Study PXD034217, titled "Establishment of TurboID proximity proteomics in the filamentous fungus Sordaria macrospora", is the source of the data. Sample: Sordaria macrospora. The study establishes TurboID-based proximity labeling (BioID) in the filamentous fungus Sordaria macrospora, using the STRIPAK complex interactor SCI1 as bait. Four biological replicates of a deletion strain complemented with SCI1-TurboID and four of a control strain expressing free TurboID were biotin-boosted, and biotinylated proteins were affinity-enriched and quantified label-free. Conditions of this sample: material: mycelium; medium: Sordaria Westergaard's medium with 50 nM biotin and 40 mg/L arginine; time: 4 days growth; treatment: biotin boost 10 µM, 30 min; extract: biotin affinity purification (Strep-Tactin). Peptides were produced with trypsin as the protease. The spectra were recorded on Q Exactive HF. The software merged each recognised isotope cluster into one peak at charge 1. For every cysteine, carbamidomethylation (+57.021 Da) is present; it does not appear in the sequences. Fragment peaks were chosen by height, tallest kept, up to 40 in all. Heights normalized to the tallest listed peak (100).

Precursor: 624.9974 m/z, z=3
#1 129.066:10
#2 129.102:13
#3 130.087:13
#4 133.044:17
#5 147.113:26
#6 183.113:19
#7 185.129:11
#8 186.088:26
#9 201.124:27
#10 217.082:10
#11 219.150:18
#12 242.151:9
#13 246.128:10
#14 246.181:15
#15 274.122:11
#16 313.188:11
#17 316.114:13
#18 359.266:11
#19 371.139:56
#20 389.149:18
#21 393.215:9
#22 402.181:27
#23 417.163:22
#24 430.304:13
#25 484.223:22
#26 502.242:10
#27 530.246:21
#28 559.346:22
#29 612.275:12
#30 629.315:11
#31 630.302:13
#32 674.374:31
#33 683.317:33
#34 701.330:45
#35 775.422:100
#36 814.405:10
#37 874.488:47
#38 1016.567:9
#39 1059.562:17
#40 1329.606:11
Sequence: EVCLQALGQVTDEALVK - near certain, 99%
Modifications: only the fixed ones; Formula: C80H137N21O28S; Precursor mass error: +2.2 ppm; Matched intensity: 84%; Bond coverage: 11 of 16; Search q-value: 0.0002; Protein's organism: Sordaria macrospora; Neutral mass: 1871.970 Da; Order not shown by the fragments: E1-C3, L4-A6, G8-Q9
Assignments: 129.10: y1-H2O | 130.09: y1-NH3 | 133.04: imm C(cam) | 147.11: y1 | 185.13: int. AL | 186.09: int. GQ | 201.12: a2 | 217.08: int. TD | 242.15: int. LQ | 246.13: int. CL-CO | 246.18: y2 | 274.12: int. CL | 313.19: int. LQA | 316.11: int. DEA | 359.27: y3 | 371.14: b3-H2O | 389.15: b3 | 402.18: int. CLQ | 417.16: int. TDEA | 430.30: y4 | 484.22: b4-H2O | 559.35: y5 | 612.28: b5-H2O | 674.37: y6 | 683.32: b6-H2O | 701.33: b6 | 775.42: y7 | 814.41: b7 | 874.49: y8 | 1059.56: y10